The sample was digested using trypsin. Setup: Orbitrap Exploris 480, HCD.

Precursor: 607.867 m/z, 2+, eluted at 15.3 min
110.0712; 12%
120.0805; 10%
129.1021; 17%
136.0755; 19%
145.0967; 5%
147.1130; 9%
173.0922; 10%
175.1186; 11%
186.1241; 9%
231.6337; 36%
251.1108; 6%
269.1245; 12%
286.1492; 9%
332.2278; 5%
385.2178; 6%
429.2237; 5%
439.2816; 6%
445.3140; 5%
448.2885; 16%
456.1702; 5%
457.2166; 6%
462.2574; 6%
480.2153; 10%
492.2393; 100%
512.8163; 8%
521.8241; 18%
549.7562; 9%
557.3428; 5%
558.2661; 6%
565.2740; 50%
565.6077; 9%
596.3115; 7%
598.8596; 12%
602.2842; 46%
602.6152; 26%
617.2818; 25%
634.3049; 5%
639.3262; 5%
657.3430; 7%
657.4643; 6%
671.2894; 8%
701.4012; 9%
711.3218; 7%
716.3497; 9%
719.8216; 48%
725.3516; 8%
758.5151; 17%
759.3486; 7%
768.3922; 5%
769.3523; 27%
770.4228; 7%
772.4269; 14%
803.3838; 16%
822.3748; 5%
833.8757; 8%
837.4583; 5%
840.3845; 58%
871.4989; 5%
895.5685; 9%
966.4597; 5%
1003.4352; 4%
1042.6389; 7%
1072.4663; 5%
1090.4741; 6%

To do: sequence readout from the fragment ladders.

The precursor at m/z 607.867 with charge 2+ has a neutral mass of 1213.719 Da.

y ladder from the C-terminus, baseline water + proton = 19.018:
y1 147.1130: +128.0952 = K
y3 332.2278: +185.1148 = possibly G + K
y4 445.3140: +113.0862 = L/I
y6 657.4643: +212.1503 = possibly L/I + V
y7 758.5151: +101.0508 = T
y8 895.5685: +137.0534 = H
y9 1042.6389: +147.0704 = F
Last y -> MH+ (whole peptide): 172.09 = possibly A + T

b ladder, read from the N-terminal end, beginning with a proton (1.007):
b2 173.0922: +172.0849 = possibly A + T
b4 457.2166: +284.1244 = possibly F + H
b5 558.2661: +101.0495 = T
b6 657.3430: +99.0769 = V
b7 770.4228: +113.0798 = L/I

Putting the steps together: [172.0849]FHTVLL[185.1148]K. This is not a full sequence. Any L could be I.

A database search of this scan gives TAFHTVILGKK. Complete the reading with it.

Gap 172.0849 -> TA (172.085)
Gap 185.1148 -> GK (185.116)
Total: 1213.718 Da calculated, 1213.719 Da from the precursor.

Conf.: confident, 99%
Annotated peaks: 110.0712 = imm(H); 120.0805 = imm(F); 129.1021 = y1-H2O; 145.0967 = a2; 147.1130 = y1; 173.0922 = b2; 332.2278 = y3; 429.2237 = a4; 439.2816 = y8-H2O 2+; 445.3140 = y4; 448.2885 = y8 2+; 457.2166 = b4; 512.8163 = y9-H2O 2+; 521.8241 = y9 2+; 557.3428 = y10 2+; 558.2661 = b5; 598.8596 = parent-H2O 2+; 639.3262 = b6-H2O; 657.3430 = b6; 657.4643 = y6; 758.5151 = y7; 770.4228 = b7; 895.5685 = y8; 1042.6389 = y9
Further peaks fit a co-eluting peptide: ERVPNEDYSVGDRMR, charge 3, m/z 608.29; its peaks: 175.1186 = y1; 286.1492 = b2; 385.2178 = b3; 462.2574 = y3; 596.3115 = b5; 634.3049 = y5; 840.3845 = b7; 1090.4741 = b9